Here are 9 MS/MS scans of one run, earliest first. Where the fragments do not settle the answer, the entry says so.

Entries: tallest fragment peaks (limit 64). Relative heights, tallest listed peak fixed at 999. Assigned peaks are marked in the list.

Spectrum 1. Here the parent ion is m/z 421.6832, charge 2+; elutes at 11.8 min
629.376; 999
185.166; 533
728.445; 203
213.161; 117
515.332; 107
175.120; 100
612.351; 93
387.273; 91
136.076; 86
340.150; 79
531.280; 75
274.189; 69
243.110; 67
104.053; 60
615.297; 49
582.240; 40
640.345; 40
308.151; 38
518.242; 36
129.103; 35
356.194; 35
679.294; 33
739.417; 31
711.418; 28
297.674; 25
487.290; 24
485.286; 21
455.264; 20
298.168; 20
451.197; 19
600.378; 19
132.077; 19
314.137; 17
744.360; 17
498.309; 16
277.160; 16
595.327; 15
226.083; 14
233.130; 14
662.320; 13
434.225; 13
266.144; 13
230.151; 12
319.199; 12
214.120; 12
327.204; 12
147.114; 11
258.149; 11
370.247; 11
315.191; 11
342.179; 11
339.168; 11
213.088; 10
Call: no confident match
A peptide near this m/z would explain some peaks: LVNQIVR, charge 2, m/z 421.27; its peaks: 175.120 = y1, 213.161 = b2, 274.189 = y2, 327.204 = b3, 387.273 = y3, 455.264 = b4, 515.332 = y4, 629.376 = y5, 728.445 = y6

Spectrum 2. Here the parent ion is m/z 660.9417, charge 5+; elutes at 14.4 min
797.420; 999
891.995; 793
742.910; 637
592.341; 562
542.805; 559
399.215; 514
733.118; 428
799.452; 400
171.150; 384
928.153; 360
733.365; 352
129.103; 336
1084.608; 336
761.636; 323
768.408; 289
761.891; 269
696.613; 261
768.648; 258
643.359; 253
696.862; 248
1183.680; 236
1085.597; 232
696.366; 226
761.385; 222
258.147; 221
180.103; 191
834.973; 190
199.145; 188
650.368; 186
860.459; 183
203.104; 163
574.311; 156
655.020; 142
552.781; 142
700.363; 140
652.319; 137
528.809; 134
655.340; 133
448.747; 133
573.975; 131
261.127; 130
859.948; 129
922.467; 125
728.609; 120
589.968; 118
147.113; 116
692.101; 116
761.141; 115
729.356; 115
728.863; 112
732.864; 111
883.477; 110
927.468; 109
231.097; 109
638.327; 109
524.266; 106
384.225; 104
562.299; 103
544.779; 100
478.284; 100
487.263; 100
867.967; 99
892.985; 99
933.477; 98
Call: no reliable match

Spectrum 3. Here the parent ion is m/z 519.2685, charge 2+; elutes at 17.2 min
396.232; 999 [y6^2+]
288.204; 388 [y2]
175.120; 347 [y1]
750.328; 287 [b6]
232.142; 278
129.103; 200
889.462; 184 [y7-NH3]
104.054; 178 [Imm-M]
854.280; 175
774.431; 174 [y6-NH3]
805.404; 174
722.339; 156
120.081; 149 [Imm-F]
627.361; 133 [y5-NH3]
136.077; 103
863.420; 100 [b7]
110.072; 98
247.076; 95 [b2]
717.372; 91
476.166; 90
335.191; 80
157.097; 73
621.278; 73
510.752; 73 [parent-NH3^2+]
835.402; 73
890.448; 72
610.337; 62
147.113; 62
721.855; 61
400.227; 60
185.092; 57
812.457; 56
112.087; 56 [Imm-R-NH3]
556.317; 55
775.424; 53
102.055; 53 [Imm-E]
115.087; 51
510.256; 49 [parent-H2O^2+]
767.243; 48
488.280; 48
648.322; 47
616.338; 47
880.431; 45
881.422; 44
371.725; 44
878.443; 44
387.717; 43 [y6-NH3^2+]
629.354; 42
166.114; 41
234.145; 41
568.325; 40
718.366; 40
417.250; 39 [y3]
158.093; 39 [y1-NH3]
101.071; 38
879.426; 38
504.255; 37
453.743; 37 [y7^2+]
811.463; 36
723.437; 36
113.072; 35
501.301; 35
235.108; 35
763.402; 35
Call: MDFAREIR - moderate

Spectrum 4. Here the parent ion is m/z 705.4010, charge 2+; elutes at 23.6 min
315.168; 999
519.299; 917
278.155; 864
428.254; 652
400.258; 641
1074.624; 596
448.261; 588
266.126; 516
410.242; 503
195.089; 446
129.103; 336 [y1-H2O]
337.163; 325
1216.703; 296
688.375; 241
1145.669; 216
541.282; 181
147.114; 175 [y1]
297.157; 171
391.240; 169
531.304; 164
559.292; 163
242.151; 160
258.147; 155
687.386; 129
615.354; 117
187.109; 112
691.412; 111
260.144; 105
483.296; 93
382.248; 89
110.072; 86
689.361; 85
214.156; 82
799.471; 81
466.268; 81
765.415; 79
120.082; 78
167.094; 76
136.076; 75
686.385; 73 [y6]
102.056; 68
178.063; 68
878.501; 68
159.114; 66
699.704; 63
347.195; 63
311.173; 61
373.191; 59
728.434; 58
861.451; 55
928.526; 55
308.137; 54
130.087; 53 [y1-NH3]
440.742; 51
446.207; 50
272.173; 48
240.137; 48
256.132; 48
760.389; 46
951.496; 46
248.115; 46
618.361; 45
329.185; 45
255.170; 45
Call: KPAGWLAPSLQNK - very low
Another precursor seems to contribute: GHAAPVLYAALAEK, charge 2, m/z 705.89; its peaks: 195.089 = b2, 266.126 = b3, 337.163 = b4, 347.195 = y3, 765.415 = y7, 878.501 = y8, 1074.624 = y10

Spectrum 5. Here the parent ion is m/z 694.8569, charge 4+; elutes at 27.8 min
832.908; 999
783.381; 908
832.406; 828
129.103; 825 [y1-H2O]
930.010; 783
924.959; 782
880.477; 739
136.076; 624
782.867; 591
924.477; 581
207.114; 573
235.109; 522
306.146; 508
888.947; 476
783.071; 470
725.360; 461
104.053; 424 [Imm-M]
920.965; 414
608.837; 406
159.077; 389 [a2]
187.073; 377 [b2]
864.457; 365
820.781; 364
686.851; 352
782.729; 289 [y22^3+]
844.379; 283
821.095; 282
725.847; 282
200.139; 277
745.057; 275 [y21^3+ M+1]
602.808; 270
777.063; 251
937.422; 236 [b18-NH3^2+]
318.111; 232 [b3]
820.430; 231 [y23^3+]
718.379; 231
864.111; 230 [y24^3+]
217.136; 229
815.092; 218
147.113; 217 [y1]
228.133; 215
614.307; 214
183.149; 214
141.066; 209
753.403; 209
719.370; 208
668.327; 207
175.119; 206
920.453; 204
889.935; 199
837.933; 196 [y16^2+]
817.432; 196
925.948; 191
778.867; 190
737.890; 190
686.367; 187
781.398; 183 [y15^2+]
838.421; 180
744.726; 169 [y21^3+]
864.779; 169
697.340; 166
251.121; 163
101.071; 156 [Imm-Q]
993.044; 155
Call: GEMLNTVDNKIAESVSSDKDIAIAQK - low

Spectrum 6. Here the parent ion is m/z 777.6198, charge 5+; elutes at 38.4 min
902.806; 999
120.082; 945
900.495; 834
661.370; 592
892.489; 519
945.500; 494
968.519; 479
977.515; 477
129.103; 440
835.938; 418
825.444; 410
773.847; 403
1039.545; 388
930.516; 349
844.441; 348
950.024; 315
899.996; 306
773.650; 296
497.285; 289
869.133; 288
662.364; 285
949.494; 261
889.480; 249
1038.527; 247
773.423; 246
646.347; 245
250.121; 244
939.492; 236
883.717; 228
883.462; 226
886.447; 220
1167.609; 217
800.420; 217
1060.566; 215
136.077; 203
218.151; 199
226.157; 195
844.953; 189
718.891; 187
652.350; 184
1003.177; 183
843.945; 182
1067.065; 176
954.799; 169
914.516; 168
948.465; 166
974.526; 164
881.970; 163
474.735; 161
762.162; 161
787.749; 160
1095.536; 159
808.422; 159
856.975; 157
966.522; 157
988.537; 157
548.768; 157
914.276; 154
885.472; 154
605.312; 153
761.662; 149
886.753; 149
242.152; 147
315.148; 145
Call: no peptide assigned

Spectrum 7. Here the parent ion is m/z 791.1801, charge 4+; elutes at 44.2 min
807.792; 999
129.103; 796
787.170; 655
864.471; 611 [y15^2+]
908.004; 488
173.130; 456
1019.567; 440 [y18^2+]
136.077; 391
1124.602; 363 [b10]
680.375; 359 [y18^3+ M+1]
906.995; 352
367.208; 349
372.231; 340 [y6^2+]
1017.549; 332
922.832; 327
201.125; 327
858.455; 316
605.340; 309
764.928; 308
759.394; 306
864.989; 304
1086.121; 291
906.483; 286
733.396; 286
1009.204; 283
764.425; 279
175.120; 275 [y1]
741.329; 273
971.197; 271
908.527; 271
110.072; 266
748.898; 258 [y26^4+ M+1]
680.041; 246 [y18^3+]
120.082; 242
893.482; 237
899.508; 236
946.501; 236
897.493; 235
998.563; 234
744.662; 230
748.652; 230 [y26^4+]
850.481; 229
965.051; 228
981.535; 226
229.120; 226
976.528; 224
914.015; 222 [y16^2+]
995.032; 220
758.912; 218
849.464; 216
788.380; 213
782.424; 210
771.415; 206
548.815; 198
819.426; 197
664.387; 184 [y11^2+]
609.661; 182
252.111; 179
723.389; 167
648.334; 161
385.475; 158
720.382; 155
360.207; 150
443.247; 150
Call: LGPEEITRDIPNVGEDVLKDLDERGIIR - low

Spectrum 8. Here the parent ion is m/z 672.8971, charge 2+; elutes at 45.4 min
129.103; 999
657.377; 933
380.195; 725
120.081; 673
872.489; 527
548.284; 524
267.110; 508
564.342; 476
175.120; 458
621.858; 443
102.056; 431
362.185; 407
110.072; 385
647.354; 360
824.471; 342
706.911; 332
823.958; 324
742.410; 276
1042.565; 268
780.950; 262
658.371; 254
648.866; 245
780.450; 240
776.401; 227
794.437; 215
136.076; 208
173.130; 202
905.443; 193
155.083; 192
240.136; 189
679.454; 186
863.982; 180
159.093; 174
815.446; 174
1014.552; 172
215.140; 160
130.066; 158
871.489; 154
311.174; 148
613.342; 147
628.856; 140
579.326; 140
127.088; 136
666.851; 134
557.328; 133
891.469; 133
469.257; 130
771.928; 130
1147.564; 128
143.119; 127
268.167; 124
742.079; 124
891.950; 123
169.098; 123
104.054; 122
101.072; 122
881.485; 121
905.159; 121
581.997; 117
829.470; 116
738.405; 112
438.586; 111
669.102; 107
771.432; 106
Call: no peptide assigned

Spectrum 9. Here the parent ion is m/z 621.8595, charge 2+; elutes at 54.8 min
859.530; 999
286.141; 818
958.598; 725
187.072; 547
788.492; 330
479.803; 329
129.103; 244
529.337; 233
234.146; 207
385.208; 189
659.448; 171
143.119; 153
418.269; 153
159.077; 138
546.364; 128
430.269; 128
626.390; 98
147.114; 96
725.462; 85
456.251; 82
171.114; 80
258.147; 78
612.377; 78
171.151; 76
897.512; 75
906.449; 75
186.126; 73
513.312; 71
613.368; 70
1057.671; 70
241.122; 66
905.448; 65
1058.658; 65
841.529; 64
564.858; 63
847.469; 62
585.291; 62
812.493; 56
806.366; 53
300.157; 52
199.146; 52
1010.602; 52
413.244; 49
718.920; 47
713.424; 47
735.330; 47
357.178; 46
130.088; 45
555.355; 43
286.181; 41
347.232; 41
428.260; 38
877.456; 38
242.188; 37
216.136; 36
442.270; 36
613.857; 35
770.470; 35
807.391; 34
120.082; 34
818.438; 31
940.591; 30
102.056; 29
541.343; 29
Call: not identified

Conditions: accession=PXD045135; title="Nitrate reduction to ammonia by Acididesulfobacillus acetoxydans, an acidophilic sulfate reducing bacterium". The origin of the sample is Acididesulfobacillus acetoxydans. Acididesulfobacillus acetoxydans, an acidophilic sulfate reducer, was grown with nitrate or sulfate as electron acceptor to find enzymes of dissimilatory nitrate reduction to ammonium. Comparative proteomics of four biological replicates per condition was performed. The sample: strain: DSM 29876; material: cells; medium: anoxic basal medium with glycerol and yeast extract; time: mid-exponential phase; treatment: sulfate as electron acceptor (20 mM sulfate). Protein digestion was performed with trypsin. Spectra from Orbitrap Exploris 480, fragmentation method HCD.